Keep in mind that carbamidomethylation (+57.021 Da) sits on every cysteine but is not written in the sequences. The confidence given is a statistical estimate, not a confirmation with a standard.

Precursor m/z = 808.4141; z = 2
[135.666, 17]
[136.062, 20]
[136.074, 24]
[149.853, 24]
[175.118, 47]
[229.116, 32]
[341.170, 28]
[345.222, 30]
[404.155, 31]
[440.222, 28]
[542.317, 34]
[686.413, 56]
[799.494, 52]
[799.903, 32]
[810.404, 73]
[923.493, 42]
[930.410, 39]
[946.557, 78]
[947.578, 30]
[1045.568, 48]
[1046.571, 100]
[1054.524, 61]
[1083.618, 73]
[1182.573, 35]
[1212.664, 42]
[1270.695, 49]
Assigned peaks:
* 175.118 = y1
* 345.222 = y3
* 686.413 = y6
* 799.494 = y7
* 946.557 = y8
* 1083.618 = y9
* 542.317 = y9++
* 1212.664 = y10
* 404.155 = b4
* 930.410 = b8
* 799.903 = precursor-NH3++
* 229.116 = int. VE
Assignment: CSGVEHFILEVIGR
Confidence: 0.99
Formula: C71H114N20O21S
Theoretical neutral mass: 1614.8188 Da
Share of listed intensity explained: 49%
Cleavages seen: 7 of 13
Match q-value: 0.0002
Protein match: Protein O-glucosyltransferase 1 (POGLUT1, Q8NBL1)
Residues: 108-121
Precursor neutral mass: 1614.814 Da
Stretches of unproven order: C1-V4, L9-V11, I12-G13

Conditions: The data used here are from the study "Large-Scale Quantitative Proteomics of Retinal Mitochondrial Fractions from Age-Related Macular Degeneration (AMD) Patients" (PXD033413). Biological source: Homo sapiens. Recorded for this sample: material: retinal pigment epithelium, organelle-enriched fraction; clinical group: early AMD (Minnesota Grading System stage 2). Proteins were digested with trypsin. Tandem mass spectra were obtained on Orbitrap Fusion Lumos.